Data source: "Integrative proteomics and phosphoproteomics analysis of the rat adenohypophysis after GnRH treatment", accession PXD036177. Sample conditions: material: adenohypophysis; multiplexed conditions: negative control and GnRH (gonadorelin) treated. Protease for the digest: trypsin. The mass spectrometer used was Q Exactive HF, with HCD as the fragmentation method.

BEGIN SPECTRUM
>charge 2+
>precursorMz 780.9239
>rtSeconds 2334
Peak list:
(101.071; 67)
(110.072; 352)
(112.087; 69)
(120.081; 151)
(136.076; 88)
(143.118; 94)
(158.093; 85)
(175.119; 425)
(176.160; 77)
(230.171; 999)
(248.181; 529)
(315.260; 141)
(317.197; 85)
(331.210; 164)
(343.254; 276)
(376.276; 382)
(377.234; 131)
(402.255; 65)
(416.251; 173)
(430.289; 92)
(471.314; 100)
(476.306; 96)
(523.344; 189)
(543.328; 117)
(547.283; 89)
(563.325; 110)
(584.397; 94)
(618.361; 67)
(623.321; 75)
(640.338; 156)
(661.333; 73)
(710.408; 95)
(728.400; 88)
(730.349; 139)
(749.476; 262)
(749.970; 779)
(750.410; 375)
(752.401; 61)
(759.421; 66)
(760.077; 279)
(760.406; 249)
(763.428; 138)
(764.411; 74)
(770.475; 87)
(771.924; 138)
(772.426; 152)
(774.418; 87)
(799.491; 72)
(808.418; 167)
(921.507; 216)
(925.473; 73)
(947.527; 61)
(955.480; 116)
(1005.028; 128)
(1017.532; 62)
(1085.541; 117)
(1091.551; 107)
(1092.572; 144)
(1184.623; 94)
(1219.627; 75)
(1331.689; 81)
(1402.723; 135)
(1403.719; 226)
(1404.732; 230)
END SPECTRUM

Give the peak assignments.
R-NH3 immonium 112.087
F immonium 120.081
y1-NH3+ 158.093
y1+ 175.119
tag ion 230.171
y3+ 317.197
b1+ 377.234
b2+ 476.306
y6-NH3+ 623.321
y6+ 640.338
parent-H2O++ 771.924
parent-NH3++ 772.426
b5+ 808.418
b6+ 921.507
y10+ 1085.541
y11+ 1184.623

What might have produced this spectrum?
[TMT6plex]-FVC[Carbamidomethyl]TALPPEAAR - 0.99

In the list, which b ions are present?
b1, b2, b5 and b6.

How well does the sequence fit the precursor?
The error is 0.0 ppm, given a calculated m/z of 780.9239.

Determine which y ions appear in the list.
y1, y3, y6, y10 and y11.

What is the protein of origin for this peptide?
Neuronal pentraxin-2 (Nptx2, P97738), residues 28 to 39.